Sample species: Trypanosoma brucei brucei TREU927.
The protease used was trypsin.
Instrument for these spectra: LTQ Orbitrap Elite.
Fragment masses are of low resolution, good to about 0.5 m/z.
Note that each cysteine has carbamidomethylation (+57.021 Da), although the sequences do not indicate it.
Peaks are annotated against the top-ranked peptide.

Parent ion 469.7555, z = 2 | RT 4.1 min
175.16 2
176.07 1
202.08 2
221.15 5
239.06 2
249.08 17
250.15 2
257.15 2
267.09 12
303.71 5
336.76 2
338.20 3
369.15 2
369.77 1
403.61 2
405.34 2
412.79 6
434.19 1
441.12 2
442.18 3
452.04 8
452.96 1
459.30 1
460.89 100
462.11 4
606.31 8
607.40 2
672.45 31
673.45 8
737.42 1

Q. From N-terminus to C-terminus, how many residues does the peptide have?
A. 8 residues long.

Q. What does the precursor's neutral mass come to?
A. Mass (neutral) 937.496 Da, computed as (m/z − 1.00728) × 2.

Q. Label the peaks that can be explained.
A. 175.16 y1 +R, 672.45 y6, 267.09 b2 +EH, 249.08 b2-H2O, 239.06 a2, 460.89 precursor-H2O^2, 673.45 y6 M+1

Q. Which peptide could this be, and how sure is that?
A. EHPISVTR
Reliability: very likely

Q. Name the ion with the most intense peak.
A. Ion: precursor-H2O^2. m/z: 460.89. Corresponds to the whole peptide after loss of water.

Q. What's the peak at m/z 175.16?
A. The peak at m/z 175.16 is the ion y1, which here means the last residue (R), charge 1+.